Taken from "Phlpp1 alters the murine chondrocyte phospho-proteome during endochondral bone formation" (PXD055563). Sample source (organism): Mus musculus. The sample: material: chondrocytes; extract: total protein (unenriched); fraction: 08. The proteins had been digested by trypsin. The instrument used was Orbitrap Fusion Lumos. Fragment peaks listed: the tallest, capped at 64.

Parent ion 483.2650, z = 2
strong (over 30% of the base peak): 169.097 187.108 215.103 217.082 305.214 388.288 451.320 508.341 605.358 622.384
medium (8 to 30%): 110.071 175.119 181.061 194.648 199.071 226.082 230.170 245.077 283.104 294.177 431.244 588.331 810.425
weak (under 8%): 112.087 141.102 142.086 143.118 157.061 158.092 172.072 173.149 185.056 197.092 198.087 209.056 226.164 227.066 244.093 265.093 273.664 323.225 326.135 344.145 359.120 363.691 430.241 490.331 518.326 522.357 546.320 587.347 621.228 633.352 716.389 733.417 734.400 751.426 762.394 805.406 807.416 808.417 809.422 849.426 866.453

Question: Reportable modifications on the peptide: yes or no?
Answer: Yes, the peptide bears acetylation on the N-terminus and a TMTpro tag on K7.

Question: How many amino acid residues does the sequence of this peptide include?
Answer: The peptide has 7 residues.

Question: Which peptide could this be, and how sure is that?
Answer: [+42.0106]-ATEGGGK[+304.2071] (prob. 0.90)

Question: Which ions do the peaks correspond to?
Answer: 451.320 [y(1)]; 508.341 [y(2)]; 622.384 [y(4)]; 751.426 [y(5)]; 215.103 [b(2)]; 344.145 [b(3)]; 490.331 [y(2)-H2O]; 605.358 [y(4)-NH3]; 733.417 [y(5)-H2O]; 734.400 [y(5)-NH3]; 197.092 [b(2)-H2O]; 326.135 [b(3)-H2O]; 187.108 [a(2)]; 172.072 [int GGG]; 226.082 [int EGG-H2O]; 244.093 [int EGG]; 305.214 [whole tag]

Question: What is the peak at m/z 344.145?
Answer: At m/z 344.145: b(3), corresponding to the first 3 residues (ATE), charge 1+.

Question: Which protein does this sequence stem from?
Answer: WD repeat-containing protein 20 (Wdr20, Q3UWE6), residues 2 to 8.